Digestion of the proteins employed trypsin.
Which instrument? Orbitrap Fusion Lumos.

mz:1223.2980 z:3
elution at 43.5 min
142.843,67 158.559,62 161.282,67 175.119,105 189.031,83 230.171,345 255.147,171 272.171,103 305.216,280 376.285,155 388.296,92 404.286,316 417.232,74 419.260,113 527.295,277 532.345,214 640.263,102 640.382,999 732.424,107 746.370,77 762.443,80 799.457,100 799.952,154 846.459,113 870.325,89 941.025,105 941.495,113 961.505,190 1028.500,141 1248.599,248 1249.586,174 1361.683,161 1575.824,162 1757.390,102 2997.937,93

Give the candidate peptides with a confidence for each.
(+304.21)-VQAENDFGK(+304.21)GPEPDTIIGYSGEDLPSAPR 0.99

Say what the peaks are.
175.119	y1
255.147	y2-NH3
272.171	y2
305.216	cleaved tag
376.285	a1
404.286	b1
527.295	y5
532.345	b2
640.382	y6
732.424	b4
799.457	b9++
799.952	b9++ isotope
846.459	b5
941.025	b12++
961.505	b6
1028.500	y10
1248.599	y12
1361.683	y13
1575.824	y15

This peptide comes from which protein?
Neurofascin (Nfasc, Q810U3), residues 801 to 829.

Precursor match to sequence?
By calculation the m/z is 1223.2960, which means an error of +1.6 ppm.

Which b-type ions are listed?
b1, b2, b4, b5, b6, b9 and b12.

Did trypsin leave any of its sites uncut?
The missed-cleavage count is 1, with no cut after K9.